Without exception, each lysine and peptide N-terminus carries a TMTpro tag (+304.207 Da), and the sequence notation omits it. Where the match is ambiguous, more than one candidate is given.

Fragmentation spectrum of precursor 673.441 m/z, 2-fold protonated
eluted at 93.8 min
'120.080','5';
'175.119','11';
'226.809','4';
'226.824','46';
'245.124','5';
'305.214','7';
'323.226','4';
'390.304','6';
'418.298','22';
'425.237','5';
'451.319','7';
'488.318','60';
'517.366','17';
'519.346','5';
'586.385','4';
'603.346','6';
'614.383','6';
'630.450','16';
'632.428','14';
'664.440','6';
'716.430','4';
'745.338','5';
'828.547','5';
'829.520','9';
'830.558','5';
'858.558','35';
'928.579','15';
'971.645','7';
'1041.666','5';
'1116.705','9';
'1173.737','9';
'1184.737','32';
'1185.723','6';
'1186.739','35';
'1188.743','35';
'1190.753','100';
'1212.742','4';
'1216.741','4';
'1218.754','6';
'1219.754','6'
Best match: LVILDILSR (confidence 0.99)
Mods: only the fixed ones | Molecular formula: C56[13C]7H113N13[15N]2O16 | Intensity explained: 38% | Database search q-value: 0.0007 | Measured neutral mass: 1344.867 Da | Order not shown by the fragments: L7-S8
Assigned peaks: {"175.12": "y1", "488.32": "y4", "603.35": "y5", "716.43": "y6", "829.52": "y7", "928.58": "y8", "418.30": "b1", "517.37": "b2", "630.45": "b3", "858.56": "b5", "971.65": "b6", "245.12": "y2-17", "390.30": "a1", "664.44": "prec-18^2", "305.21": "cleaved tag"}

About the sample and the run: Protein digestion was performed with trypsin. Run on Orbitrap Fusion Lumos.